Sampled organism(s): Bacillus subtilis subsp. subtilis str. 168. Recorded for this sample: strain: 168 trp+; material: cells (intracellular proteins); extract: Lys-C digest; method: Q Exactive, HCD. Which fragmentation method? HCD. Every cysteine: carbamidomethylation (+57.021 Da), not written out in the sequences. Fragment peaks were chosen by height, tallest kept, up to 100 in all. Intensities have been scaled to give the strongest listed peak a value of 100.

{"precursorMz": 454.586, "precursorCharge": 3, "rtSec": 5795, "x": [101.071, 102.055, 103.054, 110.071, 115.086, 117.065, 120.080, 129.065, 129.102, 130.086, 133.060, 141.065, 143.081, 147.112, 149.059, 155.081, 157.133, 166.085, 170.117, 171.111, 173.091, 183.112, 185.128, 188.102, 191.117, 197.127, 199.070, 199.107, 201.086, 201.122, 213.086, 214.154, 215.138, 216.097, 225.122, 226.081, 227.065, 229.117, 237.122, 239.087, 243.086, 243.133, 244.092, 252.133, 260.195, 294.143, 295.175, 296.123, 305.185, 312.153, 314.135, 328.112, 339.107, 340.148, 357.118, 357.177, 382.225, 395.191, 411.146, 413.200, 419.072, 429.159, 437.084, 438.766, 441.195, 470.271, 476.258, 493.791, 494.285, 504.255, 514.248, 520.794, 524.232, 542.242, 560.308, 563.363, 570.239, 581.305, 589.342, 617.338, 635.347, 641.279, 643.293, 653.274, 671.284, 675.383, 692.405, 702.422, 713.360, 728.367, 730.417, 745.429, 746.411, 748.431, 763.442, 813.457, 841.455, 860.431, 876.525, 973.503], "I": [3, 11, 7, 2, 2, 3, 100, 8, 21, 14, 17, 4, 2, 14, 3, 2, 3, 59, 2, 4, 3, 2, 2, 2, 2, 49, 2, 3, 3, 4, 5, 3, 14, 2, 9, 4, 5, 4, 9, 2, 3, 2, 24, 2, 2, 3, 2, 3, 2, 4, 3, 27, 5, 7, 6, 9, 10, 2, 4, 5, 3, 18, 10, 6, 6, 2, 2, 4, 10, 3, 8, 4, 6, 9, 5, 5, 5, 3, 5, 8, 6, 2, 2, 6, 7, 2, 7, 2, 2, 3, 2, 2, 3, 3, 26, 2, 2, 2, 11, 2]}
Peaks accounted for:
| m/z | ion |
|---|---|
| 147.112 | y1 +K |
| 260.195 | y2 +I |
| 563.363 | y4 +RF |
| 692.405 | y5 +E |
| 763.442 | y6 +A |
| 382.225 | y6²⁺ |
| 876.525 | y7 +I |
| 438.766 | y7²⁺ |
| 560.308 | y9²⁺ +DQ |
| 243.133 | b2 +EL |
| 129.102 | y1-H2O |
| 130.086 | y1-NH3 |
| 675.383 | y5-NH3 |
| 745.429 | y6-H2O |
| 746.411 | y6-NH3 |
| 493.791 | y8-H2O²⁺ |
| 494.285 | y8-NH3²⁺ |
| 225.122 | b2-H2O |
| 340.148 | b3-H2O |
| 102.055 | a1 |
| 215.138 | a2 |
| 357.177 | int LDQ |
| 470.271 | int IAER |
| 504.255 | int AERF |
| 101.071 | Imm-Q |
| 120.080 | Imm-F |
Ranked matches:
#1 ELDQIAERFIK, 99%
Modified residues: none; Chemical formula: C61H100N16O19; Bond coverage: 7 of 10; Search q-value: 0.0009; From protein: Methionine aminopeptidase 1 (map, P19994); Position in protein: 39-49; Organism: Bacillus subtilis; Neutral mass: 1360.736 Da; Order not fixed by the main ion series: E1-L2, D3-Q4, R8-F9